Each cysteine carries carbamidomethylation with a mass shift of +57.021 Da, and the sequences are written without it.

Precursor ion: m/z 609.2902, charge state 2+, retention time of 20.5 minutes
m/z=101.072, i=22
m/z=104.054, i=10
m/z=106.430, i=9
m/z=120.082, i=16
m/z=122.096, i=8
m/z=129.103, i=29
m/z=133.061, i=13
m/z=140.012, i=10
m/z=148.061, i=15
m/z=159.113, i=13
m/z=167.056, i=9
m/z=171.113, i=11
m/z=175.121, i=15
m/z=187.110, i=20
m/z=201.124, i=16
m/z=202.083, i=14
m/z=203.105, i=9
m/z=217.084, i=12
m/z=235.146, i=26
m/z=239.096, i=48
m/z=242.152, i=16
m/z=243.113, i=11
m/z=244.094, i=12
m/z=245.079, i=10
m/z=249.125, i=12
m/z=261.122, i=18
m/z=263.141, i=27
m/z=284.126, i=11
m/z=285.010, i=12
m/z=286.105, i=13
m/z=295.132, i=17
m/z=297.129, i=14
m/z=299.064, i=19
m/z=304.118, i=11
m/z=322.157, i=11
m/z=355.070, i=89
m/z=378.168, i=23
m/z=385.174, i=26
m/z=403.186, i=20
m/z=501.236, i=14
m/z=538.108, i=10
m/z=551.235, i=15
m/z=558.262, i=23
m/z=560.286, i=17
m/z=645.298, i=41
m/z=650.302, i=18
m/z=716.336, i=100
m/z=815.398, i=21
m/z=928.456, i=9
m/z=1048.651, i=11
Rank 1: VSDTVASGGGPDR (99%)
Modifications: none
Backbone bonds with an ion: 8 of 12
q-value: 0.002
Precursor neutral mass: 1216.566 Da
Assigned peaks: 175.121 y1 +R; 501.236 y5; 558.262 y6 +G; 645.298 y7 +S; 716.336 y8 +A; 815.398 y9 +V; 187.110 b2 +VS; 403.186 b4 +DT; 928.456 b11; 551.235 y12-NH3 2+; 284.126 b3-H2O; 385.174 b4-H2O; 159.113 a2; 202.083 internal SGG; 286.105 internal SDT-H2O; 304.118 internal SDT

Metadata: This sample is of Marchantia polymorpha origin. Digested with trypsin. The instrument was Q Exactive, and the fragmentation method was HCD.